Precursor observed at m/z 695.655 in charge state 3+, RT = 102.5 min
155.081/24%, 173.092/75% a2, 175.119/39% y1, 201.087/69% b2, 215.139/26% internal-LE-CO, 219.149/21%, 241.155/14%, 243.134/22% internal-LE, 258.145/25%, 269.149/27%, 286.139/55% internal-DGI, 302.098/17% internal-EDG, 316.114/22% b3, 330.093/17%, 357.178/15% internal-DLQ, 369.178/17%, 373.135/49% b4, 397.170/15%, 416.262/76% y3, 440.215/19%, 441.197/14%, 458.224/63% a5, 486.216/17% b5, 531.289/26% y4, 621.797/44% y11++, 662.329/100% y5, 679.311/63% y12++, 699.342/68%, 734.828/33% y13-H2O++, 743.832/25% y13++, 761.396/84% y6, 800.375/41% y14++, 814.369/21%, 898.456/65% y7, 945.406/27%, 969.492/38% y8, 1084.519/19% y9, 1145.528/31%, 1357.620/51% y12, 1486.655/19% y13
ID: AEDGILEN(deam)GTDAHVMDLQR
Match probability: 99%
Lower-ranked matches: none
PTMs: deamidation on N8; Chemical formula: C85H137N25O34S; Monoisotopic mass: 2083.9480 Da; Matched intensity: 77%; Backbone bonds with an ion: 15 of 18; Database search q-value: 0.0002; Precursor neutral mass: 2083.943 Da

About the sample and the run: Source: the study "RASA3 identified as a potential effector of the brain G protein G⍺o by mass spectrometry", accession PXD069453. Sample species: Mus musculus. Experimental condition: material: whole brain lysate immunoprecipitate; treatment: anti-Gαo IP, GTPγS; dose: 100 µM nucleotide; extract: gel plug in-gel tryptic digest. The digesting enzyme was trypsin. Spectra were acquired on Q Exactive Plus.